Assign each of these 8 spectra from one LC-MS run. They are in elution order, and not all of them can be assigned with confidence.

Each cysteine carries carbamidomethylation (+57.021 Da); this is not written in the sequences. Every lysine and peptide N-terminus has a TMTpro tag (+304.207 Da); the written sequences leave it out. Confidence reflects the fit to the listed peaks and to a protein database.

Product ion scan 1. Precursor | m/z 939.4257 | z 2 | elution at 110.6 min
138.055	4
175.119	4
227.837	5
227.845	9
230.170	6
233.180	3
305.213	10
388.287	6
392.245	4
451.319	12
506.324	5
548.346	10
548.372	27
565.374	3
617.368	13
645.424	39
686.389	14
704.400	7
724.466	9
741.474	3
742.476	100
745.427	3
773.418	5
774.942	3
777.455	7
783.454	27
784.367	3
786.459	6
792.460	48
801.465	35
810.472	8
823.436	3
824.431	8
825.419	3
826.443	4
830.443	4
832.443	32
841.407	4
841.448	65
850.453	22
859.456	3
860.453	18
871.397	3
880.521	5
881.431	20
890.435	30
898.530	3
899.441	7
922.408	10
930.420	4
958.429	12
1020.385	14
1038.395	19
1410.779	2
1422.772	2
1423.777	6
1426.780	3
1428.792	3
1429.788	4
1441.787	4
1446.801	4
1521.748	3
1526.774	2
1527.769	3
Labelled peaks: 451.319 y1+ +K | 548.372 y2+ +P | 645.424 y3+ +P | 742.476 y4+ +P | 392.245 b1+ +S | 548.346 b2+ +R | 724.466 y4-H2O+ | 898.530 y6-H3PO4+ | 617.368 b3-H3PO4+ | 784.367 b4-H3PO4+ | 871.397 b5-H3PO4+ | 1038.395 b6-H3PO4+ | 890.435 precursor-H3PO4++ | 930.420 precursor-H2O++ | 305.213 tag ion
Peptide call: SRS(ph)S(ph)SS(ph)PPPK
Match probability: 50%
Other contenders: SRS(ph)SS(ph)S(ph)PPPK (30%); SRSS(ph)S(ph)S(ph)PPPK (15%)
The fragments leave the site open.
Organism: Homo sapiens | Observed mass: 1876.837 Da

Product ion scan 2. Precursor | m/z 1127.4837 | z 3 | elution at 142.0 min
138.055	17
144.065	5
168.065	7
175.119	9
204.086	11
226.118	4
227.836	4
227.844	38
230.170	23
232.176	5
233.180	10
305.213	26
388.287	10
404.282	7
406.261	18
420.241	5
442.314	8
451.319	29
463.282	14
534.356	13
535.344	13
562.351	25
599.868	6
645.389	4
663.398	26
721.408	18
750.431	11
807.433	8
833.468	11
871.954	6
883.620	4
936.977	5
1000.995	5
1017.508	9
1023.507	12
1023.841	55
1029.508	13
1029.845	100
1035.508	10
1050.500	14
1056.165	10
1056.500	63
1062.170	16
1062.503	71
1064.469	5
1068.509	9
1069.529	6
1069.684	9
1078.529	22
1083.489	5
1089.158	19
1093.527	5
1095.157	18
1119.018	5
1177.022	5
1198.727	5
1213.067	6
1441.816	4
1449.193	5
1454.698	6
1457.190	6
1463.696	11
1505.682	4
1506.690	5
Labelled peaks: 451.319 y1+ +K | 883.620 y2+ +K | 442.314 y2++ | 1069.684 y4+ +GE | 535.344 y4++ | 1198.727 y5+ +E | 599.868 y5++ | 1441.816 y7+ +DQ | 721.408 y7++ | 807.433 y9++ +GD | 871.954 y10++ +E | 1000.995 y12++ +EE | 406.261 b1+ +T | 463.282 b2+ +G | 562.351 b3+ +V | 663.398 b4+ +T | 750.431 b5+ +S | 1035.508 y13-H3PO4++ | 645.389 b4-H2O+ | 833.468 b6-H3PO4+ | 534.356 a3+ | 305.213 tag ion
Peptide call: TGVTST(ph)S(ph)DS(ph)EEEGDDQEGEKK
Match probability: 85%
Other contenders: TGVTS(ph)TS(ph)DS(ph)EEEGDDQEGEKK (10%)
The fragments leave the site open.
PTMs: phosphorylation on T6, phosphorylation on S7 and phosphorylation on S9 | Organism: Homo sapiens | Observed mass: 3379.429 Da

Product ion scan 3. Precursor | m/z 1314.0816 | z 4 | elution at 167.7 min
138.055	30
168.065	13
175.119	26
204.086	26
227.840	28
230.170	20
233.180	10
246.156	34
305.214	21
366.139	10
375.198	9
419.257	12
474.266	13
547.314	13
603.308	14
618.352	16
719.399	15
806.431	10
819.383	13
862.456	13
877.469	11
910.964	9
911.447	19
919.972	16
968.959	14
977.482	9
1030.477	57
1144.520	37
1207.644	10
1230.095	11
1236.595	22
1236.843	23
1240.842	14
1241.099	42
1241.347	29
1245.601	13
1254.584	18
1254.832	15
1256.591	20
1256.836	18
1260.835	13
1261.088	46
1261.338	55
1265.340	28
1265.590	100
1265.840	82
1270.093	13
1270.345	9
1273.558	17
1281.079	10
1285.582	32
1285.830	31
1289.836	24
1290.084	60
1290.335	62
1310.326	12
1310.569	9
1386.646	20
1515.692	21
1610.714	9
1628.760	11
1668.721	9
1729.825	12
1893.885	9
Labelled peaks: 175.119 y1+ +R | 246.156 y2+ +A | 375.198 y3+ +E | 474.266 y4+ +V | 603.308 y5+ +E | 819.383 y7+ +SE | 1030.477 y9+ +PN | 1144.520 y10+ +N | 1273.558 y11+ +E | 1386.646 y12+ +L | 1515.692 y13+ +E | 1628.760 y14+ +I | 1729.825 y15+ +T | 419.257 b1+ +N | 547.314 b2+ +Q | 618.352 b3+ +A | 719.399 b4+ +T | 806.431 b5+ +S | 877.469 b6+ +A | 911.447 b11++ | 1610.714 y25-H3PO4++ | 862.456 b11-H3PO4++ | 305.214 tag ion
Peptide call: NQATSATS(ph)EKDNDDDQS(ph)DKGT(ph)YTIELENPNSEEVEAR
Match probability: 30%
Other contenders: NQATSAT(ph)SEKDNDDDQS(ph)DKGT(ph)YTIELENPNSEEVEAR (25%); NQATSATS(ph)EKDNDDDQS(ph)DKGTY(ph)TIELENPNSEEVEAR (10%); NQATSAT(ph)SEKDNDDDQS(ph)DKGTY(ph)TIELENPNSEEVEAR (10%)
The fragments leave the site open.
Observed mass: 5252.297 Da

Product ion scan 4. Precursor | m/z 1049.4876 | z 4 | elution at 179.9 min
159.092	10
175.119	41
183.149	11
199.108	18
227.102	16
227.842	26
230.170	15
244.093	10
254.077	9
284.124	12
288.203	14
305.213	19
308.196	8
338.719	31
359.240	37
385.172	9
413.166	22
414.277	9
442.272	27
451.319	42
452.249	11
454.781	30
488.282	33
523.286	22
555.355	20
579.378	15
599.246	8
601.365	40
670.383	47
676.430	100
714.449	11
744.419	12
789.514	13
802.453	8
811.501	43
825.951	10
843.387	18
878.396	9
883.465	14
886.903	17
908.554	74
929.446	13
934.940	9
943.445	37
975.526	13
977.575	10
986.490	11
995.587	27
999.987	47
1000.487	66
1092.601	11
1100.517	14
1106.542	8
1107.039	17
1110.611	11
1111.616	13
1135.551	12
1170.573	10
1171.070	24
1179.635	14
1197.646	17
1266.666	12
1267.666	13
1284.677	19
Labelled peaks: 175.119 y1+ +R | 288.203 y2+ +I | 359.240 y3+ +A | 488.282 y4+ +E | 601.365 y5+ +L | 714.449 y6+ +I | 811.501 y7+ +P | 908.554 y8+ +P | 454.781 y8++ | 995.587 y9+ +S | 1110.611 y10+ +D | 1197.646 y11+ +S | 1284.677 y12+ +S | 442.272 b1+ +H | 555.355 b2+ +L | 670.383 b3+ +N(deam) | 1100.517 b7+ | 843.387 b13++ | 977.575 y9-H2O+ | 1092.601 y10-H2O+ | 1179.635 y11-H2O+ | 1266.666 y12-H2O+ | 414.277 a1+ | 244.093 DQ internal | 308.196 PPI internal | 305.213 tag ion | 1111.616 y10+ M+1 | 1267.666 y12-H2O+ M+1
Peptide call: HLN(deam)GEEDAGGREDS(ph)ILVNGACSDQSSDSPPILEAIR as its M+1 isotope
Match probability: 90%
Other contenders: none found
PTMs: deamidation on N3 and phosphorylation on S14 | Organism: Homo sapiens | Observed mass: 4193.921 Da (M+1 peak)

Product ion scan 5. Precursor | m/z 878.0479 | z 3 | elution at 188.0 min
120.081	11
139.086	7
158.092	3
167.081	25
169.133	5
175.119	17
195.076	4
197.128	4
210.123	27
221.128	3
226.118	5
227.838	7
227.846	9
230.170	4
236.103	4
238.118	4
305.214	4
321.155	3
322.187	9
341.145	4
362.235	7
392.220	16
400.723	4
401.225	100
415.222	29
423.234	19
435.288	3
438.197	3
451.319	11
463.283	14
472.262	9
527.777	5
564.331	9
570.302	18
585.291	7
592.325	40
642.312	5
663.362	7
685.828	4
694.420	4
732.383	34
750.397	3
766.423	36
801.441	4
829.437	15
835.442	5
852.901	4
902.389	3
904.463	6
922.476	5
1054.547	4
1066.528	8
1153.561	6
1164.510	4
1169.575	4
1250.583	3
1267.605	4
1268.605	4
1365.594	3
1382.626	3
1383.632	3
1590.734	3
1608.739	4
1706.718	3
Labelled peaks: 175.119 y1+ +R | 322.187 y2+ +F | 423.234 y3+ +T | 570.302 y4+ +F | 766.423 y6+ +PV | 1164.510 y10+ | 362.235 b1+ +G | 463.283 b2+ +T | 592.325 b3+ +E | 663.362 b4+ +A | 158.092 y1-NH3+ | 835.442 y7-H3PO4+ | 922.476 y8-H3PO4+ | 1066.528 y10-H3PO4+ | 1153.561 y11-H3PO4+ | 1267.605 y12-H3PO4+ | 1382.626 y13-H3PO4+ | 852.901 y16-H3PO4++ | 732.383 b5-H3PO4+ | 829.437 b6-H3PO4+ | 1054.547 b8-H3PO4+ | 1169.575 b9-H3PO4+ | 435.288 a2+ | 564.331 a3+ | 169.133 PV-CO internal | 197.128 PV internal | 226.118 PQ internal | 341.145 PQN(deam) internal | 438.197 PPQN(deam) internal | 120.081 F immonium | 305.214 tag ion | 1268.605 y12-H3PO4+ M+1 | 1383.632 y13-H3PO4+ M+1
Peptide call: GTEAS(ph)PPQN(deam)NSGSSS(ph)PVFTFR
Match probability: 90%
Other contenders: none found
PTMs: phosphorylation on S5, deamidation on N9 and phosphorylation on S15 | Organism: Homo sapiens | Observed mass: 2631.122 Da

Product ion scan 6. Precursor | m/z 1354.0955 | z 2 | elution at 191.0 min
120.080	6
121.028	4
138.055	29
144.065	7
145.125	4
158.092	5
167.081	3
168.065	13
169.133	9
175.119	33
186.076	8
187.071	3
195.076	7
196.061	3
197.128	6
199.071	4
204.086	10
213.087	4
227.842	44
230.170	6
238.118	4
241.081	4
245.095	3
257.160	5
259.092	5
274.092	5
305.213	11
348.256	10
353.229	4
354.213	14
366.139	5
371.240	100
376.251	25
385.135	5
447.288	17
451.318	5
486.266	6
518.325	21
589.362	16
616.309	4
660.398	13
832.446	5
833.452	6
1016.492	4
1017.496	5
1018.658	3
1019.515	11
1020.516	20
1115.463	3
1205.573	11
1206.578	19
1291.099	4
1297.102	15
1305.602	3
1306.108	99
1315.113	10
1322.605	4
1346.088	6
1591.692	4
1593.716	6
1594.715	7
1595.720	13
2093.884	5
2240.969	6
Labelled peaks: 175.119 y1+ +R | 371.240 y3+ +PV | 486.266 y4+ +D | 1019.515 y9+ | 1205.573 y11+ +AD | 1593.716 y14+ +SWD | 376.251 b1+ +A | 447.288 b2+ +A | 518.325 b3+ +A | 589.362 b4+ +A | 660.398 b5+ +A | 832.446 b7+ +GD | 158.092 y1-NH3+ | 257.160 y2-NH3+ | 353.229 y3-H2O+ | 354.213 y3-NH3+ | 1016.492 b9-H3PO4+ | 348.256 a1+ | 169.133 PV-CO internal | 187.071 DA internal | 197.128 PV internal | 213.087 DP internal | 120.080 F immonium | 305.213 tag ion | 1017.496 b9-H3PO4+ M+1 | 1594.715 y14+ M+1 | 1595.720 y14+ M+2
Peptide call: AAAAAGDS(ph)DSWDADAFSVEDPVR
Match probability: 98%
Other contenders: none found
PTMs: phosphorylation on S8 | Organism: Homo sapiens | Observed mass: 2706.176 Da

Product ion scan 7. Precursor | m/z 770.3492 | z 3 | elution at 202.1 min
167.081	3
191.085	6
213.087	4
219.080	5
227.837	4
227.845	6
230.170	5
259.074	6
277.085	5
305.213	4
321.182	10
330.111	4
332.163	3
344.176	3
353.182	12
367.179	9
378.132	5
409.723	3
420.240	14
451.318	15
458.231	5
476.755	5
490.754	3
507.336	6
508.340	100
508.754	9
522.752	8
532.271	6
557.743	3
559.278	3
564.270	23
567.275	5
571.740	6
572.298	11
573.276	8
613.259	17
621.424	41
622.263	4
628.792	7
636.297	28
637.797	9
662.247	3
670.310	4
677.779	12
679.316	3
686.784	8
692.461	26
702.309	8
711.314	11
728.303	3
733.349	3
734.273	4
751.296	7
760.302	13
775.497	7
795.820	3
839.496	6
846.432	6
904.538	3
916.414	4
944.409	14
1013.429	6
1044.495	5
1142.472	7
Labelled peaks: 451.318 y1+ +K | 613.259 y7++ | 677.779 y8++ +E | 728.303 y9++ +T | 420.240 b1+ +D | 564.270 y7-H3PO4++ | 628.792 y8-H3PO4++ | 679.316 y9-H3PO4++
Peptide call: DPAAGHTEES(ph)M(ox)TDDK as its M+1 isotope
Match probability: 15%
Other contenders: DPAAGHT(ph)EESM(ox)TDDK as its M+1 isotope (10%); DPAAGHTEESM(ox)T(ph)DDK as its M+1 isotope (5%)
The fragments leave the site open.
Observed mass: 2308.026 Da (M+1 peak)

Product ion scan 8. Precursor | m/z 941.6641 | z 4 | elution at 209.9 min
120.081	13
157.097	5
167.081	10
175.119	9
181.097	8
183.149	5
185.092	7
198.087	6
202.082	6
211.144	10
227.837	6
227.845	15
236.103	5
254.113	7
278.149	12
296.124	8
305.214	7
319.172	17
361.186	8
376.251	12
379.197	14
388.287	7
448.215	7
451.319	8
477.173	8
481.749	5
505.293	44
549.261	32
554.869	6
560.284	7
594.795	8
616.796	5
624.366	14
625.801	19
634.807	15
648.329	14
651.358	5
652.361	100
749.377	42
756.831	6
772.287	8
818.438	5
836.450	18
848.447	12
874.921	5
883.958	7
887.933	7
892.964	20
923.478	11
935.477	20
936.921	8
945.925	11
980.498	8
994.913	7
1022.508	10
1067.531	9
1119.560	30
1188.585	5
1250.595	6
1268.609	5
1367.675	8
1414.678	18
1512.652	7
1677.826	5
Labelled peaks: 175.119 y1+ +R | 319.172 y3+ +GS | 448.215 y4+ +E | 549.261 y5+ +T | 648.329 y6+ +V | 749.377 y7+ +T | 848.447 y8+ +V | 935.477 y9+ +S | 1022.508 y10+ +S | 1119.560 y11+ +P | 560.284 y11++ | 1512.652 y14+ +PES(ph) | 756.831 y14++ | 994.913 y18++ | 376.251 b1+ +A | 505.293 b2+ +E | 652.361 b3+ +F | 836.450 b5+ +PS | 923.478 b6+ +S | 980.498 b7+ +G | 1067.531 b8+ +S | 1268.609 b10+ +NS | 1367.675 b11+ +V | 1188.585 y12-H3PO4+ | 594.795 y12-H3PO4++ | 1414.678 y14-H3PO4+ | 945.925 y18-H3PO4++ | 818.438 b5-H2O+ | 1250.595 b10-H2O+ | 1677.826 b14-H3PO4+ | 624.366 a3+ | 157.097 PS-CO internal | 167.081 PS-H2O internal | 185.092 PS internal | 202.082 SN internal | 477.173 T(ph)PPT internal | 120.081 F immonium | 305.214 tag ion
Peptide call: AEFPSSGSNSVLNT(ph)PPTT(ph)PES(ph)PSSVTVTEGSR
Match probability: 80%
Other contenders: AEFPSSGSNSVLNT(ph)PPT(ph)TPES(ph)PSSVTVTEGSR (15%)
The fragments leave the site open.
Organism: Homo sapiens | Observed mass: 3762.627 Da

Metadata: The specimen is from Homo sapiens. Sample details: method: TMTpro 18-plex, Orbitrap HCD MS2. The protein sample was treated with trypsin for digestion. The data were collected using HCD fragmentation.